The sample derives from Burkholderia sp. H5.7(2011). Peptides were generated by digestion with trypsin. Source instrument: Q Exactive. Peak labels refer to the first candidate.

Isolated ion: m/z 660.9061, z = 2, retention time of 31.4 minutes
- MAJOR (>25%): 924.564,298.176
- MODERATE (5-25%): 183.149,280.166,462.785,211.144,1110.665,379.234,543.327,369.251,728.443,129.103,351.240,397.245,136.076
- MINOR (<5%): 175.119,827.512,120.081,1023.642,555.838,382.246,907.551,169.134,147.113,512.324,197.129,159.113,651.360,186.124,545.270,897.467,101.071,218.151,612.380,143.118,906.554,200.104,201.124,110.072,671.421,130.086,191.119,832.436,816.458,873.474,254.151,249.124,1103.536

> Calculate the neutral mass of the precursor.
1319.798 Da, calculated as (m/z − 1.00728) × 2.

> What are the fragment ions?
mz,ion
175.119,y1 +R
543.327,y5
671.421,y6 +K
728.443,y7 +G
827.512,y8 +V
924.564,y9 +P
462.785,y9(2+)
1023.642,y10 +V
512.324,y10(2+)
1110.665,y11 +S
555.838,y11(2+)
612.380,y12(2+) +I
211.144,b2 +PI
298.176,b3 +S
397.245,b4 +V
906.554,y9-H2O
280.166,b3-H2O
379.234,b4-H2O
183.149,a2
369.251,a4
169.134,int VP-CO
186.124,int GK
197.129,int VP
201.124,int IS
254.151,int PVG
382.246,int PVGK

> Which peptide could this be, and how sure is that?
1. PISVPVGKPTLGR, probability 0.99

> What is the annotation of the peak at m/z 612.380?
m/z 612.380 corresponds to y12(2+), i.e. the last 12 residues (ISVPVGKPTLGR), charge 2+.

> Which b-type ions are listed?
b2, b3 and b4.